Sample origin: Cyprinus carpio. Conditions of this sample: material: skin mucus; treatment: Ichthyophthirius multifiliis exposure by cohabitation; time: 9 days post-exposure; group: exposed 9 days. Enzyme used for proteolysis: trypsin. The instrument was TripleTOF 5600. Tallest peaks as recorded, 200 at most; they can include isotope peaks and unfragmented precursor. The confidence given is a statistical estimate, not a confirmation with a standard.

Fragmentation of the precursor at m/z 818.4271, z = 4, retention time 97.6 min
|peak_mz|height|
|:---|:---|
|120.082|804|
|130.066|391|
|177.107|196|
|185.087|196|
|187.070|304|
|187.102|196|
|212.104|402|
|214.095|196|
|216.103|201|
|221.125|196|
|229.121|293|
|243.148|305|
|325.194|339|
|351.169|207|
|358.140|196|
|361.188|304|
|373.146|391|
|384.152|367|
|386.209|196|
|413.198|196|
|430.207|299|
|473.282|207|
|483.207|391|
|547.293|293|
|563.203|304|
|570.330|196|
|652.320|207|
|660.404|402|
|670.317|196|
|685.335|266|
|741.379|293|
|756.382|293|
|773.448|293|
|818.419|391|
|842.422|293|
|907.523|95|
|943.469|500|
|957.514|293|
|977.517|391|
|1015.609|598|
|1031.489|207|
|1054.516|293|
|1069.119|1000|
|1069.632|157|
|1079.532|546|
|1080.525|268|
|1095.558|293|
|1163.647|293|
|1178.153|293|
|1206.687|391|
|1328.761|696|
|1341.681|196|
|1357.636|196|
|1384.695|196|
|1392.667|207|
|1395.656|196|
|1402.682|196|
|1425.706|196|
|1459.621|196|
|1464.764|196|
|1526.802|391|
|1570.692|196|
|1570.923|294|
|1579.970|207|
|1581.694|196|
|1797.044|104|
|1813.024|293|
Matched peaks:
y6	660.404
y9	1015.609
y12	1328.761
y14	1570.923
y16	1813.024
y19(2+)	1069.119
y21(2+)	1178.153
y22(2+)	1206.687
b2	187.070
b4-H2O	384.152
b5-H2O	483.207
parent(4+)	818.419
internal FAPN	430.207
imm F	120.082
Peptide call: DATNVGDEGGFAPNILENKEALELLKNAISK
How sure: probable, 90%
Chemical formula: C142H232N38O50; Precursor error: +0.4 ppm; Bonds covered: 9 of 30; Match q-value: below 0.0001; Stretches of unproven order: D1-A2, T3-G9, F11-A12, P13-I15, L16-E17, N18-K19, E20-L22, E23-L25, K26-K31